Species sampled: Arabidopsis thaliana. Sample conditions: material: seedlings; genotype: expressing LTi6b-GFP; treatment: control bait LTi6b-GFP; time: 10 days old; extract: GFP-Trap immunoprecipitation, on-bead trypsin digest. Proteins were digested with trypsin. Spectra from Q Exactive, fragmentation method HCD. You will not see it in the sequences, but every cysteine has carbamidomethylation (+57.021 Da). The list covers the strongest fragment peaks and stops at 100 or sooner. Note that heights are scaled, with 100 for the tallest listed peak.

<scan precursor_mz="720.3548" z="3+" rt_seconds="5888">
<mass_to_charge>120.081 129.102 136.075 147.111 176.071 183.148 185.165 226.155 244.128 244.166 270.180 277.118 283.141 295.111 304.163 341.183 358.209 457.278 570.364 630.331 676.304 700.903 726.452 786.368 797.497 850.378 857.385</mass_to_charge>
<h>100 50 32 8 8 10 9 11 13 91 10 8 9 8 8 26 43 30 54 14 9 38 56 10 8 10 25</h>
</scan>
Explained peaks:
120.081	Imm-F
129.102	y1-H2O
136.075	Imm-Y
147.111	y1
226.155	y2-H2O
244.128	b2
244.166	y2
270.180	internal GVI
277.118	internal FE
283.141	b3-H2O
295.111	internal FM(ox)
341.183	y3-NH3
358.209	y3
457.278	y4
570.364	y5
676.304	b6-H2O
726.452	y7
797.497	y8
857.385	b7
Likeliest peptide: KDGVFM(ox)YFEDNAGVIVNPK [0.99]
PTMs: oxidation on M6
Precursor mass error: +1.0 ppm
Bonds covered: 9 of 18
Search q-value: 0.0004
Precursor neutral mass: 2158.043 Da